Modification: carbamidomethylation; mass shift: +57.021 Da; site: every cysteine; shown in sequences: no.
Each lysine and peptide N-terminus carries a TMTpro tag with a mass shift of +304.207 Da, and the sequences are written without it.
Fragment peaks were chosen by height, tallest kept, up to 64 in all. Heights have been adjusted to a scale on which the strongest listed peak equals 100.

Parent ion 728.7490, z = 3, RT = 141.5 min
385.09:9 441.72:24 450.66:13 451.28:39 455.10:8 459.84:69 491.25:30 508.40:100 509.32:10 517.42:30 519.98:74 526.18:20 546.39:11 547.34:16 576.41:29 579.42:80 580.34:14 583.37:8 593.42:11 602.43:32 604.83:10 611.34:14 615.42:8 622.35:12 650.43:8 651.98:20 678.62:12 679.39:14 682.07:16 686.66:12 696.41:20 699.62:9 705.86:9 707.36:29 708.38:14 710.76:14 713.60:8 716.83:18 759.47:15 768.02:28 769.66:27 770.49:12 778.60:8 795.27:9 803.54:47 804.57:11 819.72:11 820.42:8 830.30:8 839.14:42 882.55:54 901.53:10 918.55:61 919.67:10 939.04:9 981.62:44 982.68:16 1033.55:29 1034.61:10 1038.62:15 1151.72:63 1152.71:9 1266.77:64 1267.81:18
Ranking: {"MSVFIVGIDPNGAAGK": "secure"}
Molecular formula: C86[13C]14H164N20[15N]4O27S; Precursor mass error: -0.8 ppm; Bonds covered: 11 of 15; Protein match: Multiple PDZ domain protein (MPDZ, O75970); Location: 1373-1388; Species: Homo sapiens
Ions assigned:
- y1, 451.28
- y2, 508.40
- y3, 579.42
- y4, 650.43
- y5, 707.36
- y7, 918.55
- y7++, 459.84
- y8, 1033.55
- y8++, 517.42
- y10++, 602.43
- y11++, 651.98
- b3, 622.35
- b5, 882.55
- b6, 981.62
- b7, 1038.62
- b7++, 519.98
- b8, 1151.72
- b8++, 576.41
- b9, 1266.77
- b12++, 768.02
- b14++, 839.14
- y7-NH3, 901.53
- y12-H2O++, 699.62
- b13++ or y6-H2O, 803.54
- y2 13C, 509.32
- y3 13C, 580.34
- y7 13C, 919.67
- b6 13C, 982.68
- y8 13C, 1034.61
- b8 13C, 1152.71
- b9 13C, 1267.81

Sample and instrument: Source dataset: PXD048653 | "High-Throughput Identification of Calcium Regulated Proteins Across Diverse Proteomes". The specimen is from Homo sapiens. Sample conditions: strain: HEK293T; material: cell lysate, soluble fraction after heating; treatment: thermal gradient 42-62 °C (PISA); fraction: 3. The digesting enzyme was trypsin. Setup: Orbitrap Eclipse, CID. Fragment masses are of low resolution, good to about 0.5 m/z.